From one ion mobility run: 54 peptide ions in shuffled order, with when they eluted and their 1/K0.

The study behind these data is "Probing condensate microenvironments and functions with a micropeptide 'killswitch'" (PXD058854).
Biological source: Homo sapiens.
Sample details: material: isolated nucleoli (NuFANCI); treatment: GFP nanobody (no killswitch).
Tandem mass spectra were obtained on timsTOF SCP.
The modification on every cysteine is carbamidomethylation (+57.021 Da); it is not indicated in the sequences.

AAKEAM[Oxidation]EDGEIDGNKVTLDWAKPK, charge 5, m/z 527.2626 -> 1/K0 0.826, RT 29.6 min
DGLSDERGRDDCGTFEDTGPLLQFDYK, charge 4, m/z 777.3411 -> 1/K0 0.822, RT 43.7 min
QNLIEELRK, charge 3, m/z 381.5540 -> 1/K0 0.677, RT 29.0 min
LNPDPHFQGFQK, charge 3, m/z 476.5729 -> 1/K0 0.817, RT 27.3 min
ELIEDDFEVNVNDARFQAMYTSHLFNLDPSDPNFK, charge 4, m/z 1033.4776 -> 1/K0 1.024, RT 57.9 min
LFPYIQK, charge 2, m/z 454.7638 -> 1/K0 0.785, RT 34.2 min
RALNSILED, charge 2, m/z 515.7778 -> 1/K0 0.831, RT 30.1 min
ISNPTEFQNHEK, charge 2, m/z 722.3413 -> 1/K0 0.988, RT 16.7 min
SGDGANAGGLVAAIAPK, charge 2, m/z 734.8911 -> 1/K0 1.002, RT 37.5 min
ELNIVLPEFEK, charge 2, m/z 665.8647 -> 1/K0 0.955, RT 48.1 min
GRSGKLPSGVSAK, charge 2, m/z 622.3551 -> 1/K0 0.936, RT 11.7 min
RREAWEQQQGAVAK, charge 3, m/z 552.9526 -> 1/K0 0.813, RT 13.3 min
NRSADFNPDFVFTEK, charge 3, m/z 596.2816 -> 1/K0 0.812, RT 39.1 min
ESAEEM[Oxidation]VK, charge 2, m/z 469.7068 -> 1/K0 0.775, RT 11.0 min
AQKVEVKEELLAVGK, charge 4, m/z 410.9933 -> 1/K0 0.730, RT 27.6 min
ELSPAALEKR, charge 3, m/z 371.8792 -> 1/K0 0.714, RT 21.7 min
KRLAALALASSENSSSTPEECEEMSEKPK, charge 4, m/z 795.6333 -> 1/K0 0.955, RT 26.3 min
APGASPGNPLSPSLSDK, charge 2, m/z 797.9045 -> 1/K0 1.040, RT 28.4 min
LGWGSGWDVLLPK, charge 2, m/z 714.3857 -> 1/K0 0.996, RT 56.2 min
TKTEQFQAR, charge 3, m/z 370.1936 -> 1/K0 0.707, RT 11.4 min
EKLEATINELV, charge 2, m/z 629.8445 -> 1/K0 0.929, RT 41.7 min
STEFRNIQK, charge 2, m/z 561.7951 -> 1/K0 0.860, RT 14.0 min
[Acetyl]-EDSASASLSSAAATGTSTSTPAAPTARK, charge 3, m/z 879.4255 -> 1/K0 1.077, RT 27.4 min
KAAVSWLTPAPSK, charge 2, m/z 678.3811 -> 1/K0 0.957, RT 29.6 min
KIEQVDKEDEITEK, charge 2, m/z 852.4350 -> 1/K0 1.040, RT 15.1 min
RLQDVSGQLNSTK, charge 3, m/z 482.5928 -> 1/K0 0.789, RT 17.7 min
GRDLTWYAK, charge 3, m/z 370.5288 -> 1/K0 0.681, RT 23.1 min
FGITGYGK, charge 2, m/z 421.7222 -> 1/K0 0.761, RT 25.6 min
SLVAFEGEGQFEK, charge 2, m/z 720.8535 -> 1/K0 0.982, RT 36.3 min
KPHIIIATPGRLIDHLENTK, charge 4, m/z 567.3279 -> 1/K0 0.881, RT 35.1 min
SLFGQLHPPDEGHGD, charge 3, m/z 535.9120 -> 1/K0 0.810, RT 34.6 min
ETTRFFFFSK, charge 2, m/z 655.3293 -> 1/K0 0.950, RT 41.6 min
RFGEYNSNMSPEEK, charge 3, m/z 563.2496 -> 1/K0 0.799, RT 19.0 min
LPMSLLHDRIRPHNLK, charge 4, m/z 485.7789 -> 1/K0 0.801, RT 28.2 min
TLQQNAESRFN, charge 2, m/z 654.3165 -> 1/K0 0.928, RT 18.9 min
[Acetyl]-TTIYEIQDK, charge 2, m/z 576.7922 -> 1/K0 0.894, RT 18.9 min
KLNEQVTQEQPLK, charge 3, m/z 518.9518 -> 1/K0 0.780, RT 19.2 min
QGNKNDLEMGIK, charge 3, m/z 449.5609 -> 1/K0 0.777, RT 19.7 min
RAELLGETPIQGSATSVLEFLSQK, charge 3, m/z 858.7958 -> 1/K0 0.957, RT 58.2 min
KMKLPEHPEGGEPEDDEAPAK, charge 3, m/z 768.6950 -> 1/K0 0.915, RT 17.0 min
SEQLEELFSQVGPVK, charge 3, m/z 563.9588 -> 1/K0 0.831, RT 48.0 min
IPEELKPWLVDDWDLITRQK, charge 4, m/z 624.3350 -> 1/K0 0.916, RT 54.6 min
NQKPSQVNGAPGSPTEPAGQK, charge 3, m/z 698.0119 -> 1/K0 0.888, RT 13.4 min
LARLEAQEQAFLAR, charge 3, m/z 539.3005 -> 1/K0 0.801, RT 32.9 min
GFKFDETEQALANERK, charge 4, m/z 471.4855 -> 1/K0 0.770, RT 28.9 min
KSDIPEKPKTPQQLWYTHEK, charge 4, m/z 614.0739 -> 1/K0 0.871, RT 23.7 min
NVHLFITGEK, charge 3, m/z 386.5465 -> 1/K0 0.737, RT 29.3 min
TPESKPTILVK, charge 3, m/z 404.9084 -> 1/K0 0.769, RT 20.2 min
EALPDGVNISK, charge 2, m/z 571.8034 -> 1/K0 0.875, RT 27.8 min
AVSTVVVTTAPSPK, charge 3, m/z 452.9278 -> 1/K0 0.772, RT 29.5 min
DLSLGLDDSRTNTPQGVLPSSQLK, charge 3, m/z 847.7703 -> 1/K0 0.959, RT 42.1 min
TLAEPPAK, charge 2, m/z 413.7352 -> 1/K0 0.802, RT 14.0 min
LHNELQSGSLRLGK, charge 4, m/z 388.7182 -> 1/K0 0.704, RT 23.6 min
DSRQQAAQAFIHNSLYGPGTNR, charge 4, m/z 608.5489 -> 1/K0 0.842, RT 34.8 min